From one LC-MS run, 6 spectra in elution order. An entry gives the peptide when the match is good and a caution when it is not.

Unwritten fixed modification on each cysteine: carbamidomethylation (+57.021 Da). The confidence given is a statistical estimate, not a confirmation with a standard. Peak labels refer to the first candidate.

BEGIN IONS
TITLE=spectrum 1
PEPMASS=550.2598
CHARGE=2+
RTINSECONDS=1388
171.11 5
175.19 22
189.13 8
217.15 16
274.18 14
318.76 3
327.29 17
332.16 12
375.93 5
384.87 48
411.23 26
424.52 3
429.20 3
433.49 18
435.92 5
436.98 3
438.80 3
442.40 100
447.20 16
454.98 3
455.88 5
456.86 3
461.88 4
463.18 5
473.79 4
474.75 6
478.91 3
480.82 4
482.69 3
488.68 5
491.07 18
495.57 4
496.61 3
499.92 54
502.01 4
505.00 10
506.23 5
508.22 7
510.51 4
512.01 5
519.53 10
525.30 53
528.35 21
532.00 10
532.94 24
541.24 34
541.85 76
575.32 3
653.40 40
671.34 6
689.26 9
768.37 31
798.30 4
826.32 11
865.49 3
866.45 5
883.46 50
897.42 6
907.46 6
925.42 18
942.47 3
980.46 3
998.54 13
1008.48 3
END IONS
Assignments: none
Interpretation: unknown

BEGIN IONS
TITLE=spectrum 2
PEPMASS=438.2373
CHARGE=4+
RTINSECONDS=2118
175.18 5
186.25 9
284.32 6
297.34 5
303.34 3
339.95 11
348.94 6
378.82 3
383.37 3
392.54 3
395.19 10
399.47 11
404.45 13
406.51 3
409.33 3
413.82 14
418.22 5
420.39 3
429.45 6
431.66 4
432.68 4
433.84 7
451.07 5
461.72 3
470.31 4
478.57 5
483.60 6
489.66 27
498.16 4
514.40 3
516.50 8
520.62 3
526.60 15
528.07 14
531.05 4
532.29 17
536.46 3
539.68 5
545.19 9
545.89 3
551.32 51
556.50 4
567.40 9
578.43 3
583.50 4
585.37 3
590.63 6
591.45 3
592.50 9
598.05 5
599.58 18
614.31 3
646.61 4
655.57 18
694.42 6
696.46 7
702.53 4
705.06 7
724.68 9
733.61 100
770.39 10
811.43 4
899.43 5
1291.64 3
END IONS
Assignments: none
Interpretation: no confident match

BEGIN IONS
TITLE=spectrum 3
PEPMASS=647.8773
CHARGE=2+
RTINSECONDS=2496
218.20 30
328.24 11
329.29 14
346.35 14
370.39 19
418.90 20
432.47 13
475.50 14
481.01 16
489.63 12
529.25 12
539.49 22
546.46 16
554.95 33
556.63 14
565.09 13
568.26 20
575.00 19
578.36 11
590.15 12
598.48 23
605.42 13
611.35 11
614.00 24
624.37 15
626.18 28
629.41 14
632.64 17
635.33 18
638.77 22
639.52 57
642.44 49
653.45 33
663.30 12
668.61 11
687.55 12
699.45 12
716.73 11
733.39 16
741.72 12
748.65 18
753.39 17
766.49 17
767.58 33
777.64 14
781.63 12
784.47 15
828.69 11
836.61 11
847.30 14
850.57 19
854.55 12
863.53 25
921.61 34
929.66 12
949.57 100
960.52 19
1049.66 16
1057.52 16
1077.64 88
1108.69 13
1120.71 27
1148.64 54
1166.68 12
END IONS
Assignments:
529.25	y4
642.44	y5
699.45	y6
828.69	y7
1166.68	y11
653.45	b7
766.49	b8
863.53	b9
1120.71	b11
624.37	y5-H2O
578.36	b6-H2O
635.33	b7-H2O
432.47	y3 or b9++
638.77	parent-H2O++
Interpretation: KGPALEGLPEKR 0.90
Modified residues: none; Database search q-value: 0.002; From protein: Uncharacterized protein isoform X1 (LOC110070031, A0ABM5FCZ7)

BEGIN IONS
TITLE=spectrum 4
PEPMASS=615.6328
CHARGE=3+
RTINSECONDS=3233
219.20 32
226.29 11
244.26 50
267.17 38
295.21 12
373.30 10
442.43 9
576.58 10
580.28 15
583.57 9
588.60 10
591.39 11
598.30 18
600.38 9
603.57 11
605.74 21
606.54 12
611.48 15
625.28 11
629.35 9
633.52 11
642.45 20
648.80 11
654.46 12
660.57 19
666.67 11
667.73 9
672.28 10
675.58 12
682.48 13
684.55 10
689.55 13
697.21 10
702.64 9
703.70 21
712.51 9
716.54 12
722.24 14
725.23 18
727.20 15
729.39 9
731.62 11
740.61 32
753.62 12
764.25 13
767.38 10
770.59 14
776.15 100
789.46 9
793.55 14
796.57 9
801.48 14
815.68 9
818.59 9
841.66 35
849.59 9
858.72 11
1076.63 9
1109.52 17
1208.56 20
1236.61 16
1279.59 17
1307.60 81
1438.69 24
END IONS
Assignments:
244.26	y2
442.43	y4
770.59	y7
580.28	y10++
660.57	y11++
740.61	y12++
776.15	y13++
841.66	y14++
295.21	b2
702.64	b11++
801.48	b13++
267.17	a2
Interpretation: YMACCLLYRGDVVPK 0.98
Modified residues: only the fixed ones; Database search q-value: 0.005

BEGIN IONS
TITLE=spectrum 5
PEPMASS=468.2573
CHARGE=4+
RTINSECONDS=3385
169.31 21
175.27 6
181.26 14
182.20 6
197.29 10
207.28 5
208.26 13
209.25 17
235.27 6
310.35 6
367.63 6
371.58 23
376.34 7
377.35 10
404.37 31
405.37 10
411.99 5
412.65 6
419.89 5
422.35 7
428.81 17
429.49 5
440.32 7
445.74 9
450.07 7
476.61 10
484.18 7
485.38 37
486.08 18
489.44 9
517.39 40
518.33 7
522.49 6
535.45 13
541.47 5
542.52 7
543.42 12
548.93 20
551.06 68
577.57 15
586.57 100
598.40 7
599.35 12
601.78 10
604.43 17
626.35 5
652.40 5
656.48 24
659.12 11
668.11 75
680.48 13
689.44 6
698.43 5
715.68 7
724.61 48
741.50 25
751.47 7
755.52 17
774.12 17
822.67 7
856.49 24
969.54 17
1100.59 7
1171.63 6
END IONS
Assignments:
181.26	y3++
517.39	y4
604.43	y5
741.50	y6
856.49	y7
428.81	y7++
969.54	y8
485.38	y8++
1100.59	y9
551.06	y9++
1171.63	y10
586.57	y10++
668.11	y11++
445.74	y11+++
724.61	y12++
774.12	y13++
822.67	y14++
548.93	y14+++
422.35	b4
535.45	b5
698.43	b6
577.57	y10-H2O++
659.12	y11-H2O++
680.48	b6-H2O
751.47	b7-H2O
Interpretation: QPPVLYAMLDHSRLTK as its M+1 isotope 0.90
Modified residues: none

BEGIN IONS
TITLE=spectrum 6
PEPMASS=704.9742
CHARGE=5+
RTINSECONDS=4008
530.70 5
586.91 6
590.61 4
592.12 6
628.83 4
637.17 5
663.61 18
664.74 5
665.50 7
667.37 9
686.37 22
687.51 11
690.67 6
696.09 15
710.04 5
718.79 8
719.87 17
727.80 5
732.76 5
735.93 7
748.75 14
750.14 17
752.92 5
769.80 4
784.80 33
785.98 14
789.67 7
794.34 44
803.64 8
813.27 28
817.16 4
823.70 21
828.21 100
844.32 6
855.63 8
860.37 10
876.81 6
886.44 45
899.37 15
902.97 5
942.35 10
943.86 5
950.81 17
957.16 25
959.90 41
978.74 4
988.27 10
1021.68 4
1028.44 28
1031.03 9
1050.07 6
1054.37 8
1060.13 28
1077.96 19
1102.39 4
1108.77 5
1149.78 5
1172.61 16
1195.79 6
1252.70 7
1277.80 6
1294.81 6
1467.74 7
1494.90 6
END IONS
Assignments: none
Interpretation: none found

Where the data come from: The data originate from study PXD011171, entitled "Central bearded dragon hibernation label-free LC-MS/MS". The specimen is from Pogona vitticeps. Protein digestion was performed with trypsin. MS/MS acquired on Orbitrap Fusion Lumos. Fragment masses are of low resolution, good to about 0.5 m/z.